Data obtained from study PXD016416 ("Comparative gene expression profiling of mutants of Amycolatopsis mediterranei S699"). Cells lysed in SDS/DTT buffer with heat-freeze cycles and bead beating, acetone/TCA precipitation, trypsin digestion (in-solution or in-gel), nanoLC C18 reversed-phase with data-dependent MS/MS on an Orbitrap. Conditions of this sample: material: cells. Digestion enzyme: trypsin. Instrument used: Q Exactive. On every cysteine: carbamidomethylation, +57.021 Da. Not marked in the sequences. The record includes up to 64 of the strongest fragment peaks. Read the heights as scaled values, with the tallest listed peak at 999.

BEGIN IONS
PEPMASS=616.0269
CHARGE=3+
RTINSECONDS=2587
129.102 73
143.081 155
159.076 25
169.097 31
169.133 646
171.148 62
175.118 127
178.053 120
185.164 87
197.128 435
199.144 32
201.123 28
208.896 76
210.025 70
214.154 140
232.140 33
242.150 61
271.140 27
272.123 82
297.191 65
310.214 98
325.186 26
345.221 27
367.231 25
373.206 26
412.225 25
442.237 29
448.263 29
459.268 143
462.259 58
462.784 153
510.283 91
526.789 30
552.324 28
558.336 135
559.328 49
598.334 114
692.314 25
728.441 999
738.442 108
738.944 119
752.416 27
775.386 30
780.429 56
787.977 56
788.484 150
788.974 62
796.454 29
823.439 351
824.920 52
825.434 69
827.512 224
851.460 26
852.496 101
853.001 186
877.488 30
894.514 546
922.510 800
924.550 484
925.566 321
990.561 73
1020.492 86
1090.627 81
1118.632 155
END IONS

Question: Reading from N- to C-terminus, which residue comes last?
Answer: Arginine, i.e. R.

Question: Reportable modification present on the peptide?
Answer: No, none.

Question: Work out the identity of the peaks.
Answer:
y1 +R 175.118
y2 +G 232.140
y3 +L 345.221
y4 +N 459.268
y5 +V 558.336
y7 +LG 728.441
y8 +V 827.512
y9 +P 924.550
y9²⁺ 462.784
y15²⁺ 738.442
y16²⁺ +V 787.977
y17²⁺ +E 852.496
b2 +AA 143.081
b3 +E 272.123
b6 +VAR 598.334
b9 +PAG 823.439
b9²⁺ 412.225
b10 +V 922.510
b11²⁺ +P 510.283
b12 +V 1118.632
a10 894.514
internal PA 169.097
internal VP-CO 169.133
internal VP 197.128
internal GVN 271.140
internal PVL 310.214
internal PAGV 325.186
internal PVLG 367.231
y15²⁺ 13C 738.944
y17²⁺ 13C 853.001

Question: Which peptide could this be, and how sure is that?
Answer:
#1 AAEVARPAGVPVLGVNLGR | very high, 99%

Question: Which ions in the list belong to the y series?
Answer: y1, y2, y3, y4, y5, y7, y8, y9, y15, y16 and y17.